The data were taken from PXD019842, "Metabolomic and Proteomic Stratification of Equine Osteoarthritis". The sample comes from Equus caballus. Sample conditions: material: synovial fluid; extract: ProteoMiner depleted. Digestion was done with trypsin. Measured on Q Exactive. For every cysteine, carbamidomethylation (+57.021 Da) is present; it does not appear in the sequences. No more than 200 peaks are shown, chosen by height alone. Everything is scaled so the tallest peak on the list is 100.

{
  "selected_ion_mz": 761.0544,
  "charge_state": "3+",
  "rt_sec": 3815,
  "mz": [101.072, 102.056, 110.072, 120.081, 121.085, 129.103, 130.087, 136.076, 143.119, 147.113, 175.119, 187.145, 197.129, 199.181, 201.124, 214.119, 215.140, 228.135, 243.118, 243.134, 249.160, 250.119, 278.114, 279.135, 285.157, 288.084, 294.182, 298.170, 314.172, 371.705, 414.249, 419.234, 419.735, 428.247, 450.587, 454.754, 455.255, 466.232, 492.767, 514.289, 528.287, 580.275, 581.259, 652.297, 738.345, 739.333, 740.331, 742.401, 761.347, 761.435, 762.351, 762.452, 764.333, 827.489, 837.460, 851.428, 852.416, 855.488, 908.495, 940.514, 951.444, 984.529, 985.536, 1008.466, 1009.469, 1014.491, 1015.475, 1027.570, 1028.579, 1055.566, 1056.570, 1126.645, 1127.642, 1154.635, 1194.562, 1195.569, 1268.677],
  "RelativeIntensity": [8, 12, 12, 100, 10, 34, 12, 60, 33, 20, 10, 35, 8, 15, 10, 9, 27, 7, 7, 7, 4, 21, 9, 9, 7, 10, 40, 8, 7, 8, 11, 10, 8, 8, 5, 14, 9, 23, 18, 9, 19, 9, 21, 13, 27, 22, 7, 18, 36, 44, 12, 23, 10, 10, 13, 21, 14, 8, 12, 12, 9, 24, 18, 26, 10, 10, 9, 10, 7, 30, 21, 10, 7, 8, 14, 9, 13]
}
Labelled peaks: {"147.113": "y1 +K", "294.182": "y2 +F", "742.401": "b7", "855.488": "b8 +I", "984.529": "b9 +E", "129.103": "y1-H2O", "130.087": "y1-NH3", "827.489": "a8", "101.072": "immonium Q", "102.056": "immonium E", "120.081": "immonium F", "121.085": "immonium F 13C", "985.536": "b9 13C"}
Suggested sequence: ADVLTELIEDNLDQFRDFK
Probability: 70%
Alternative assignments: anything else - 30%
Precursor neutral mass: 2280.141 Da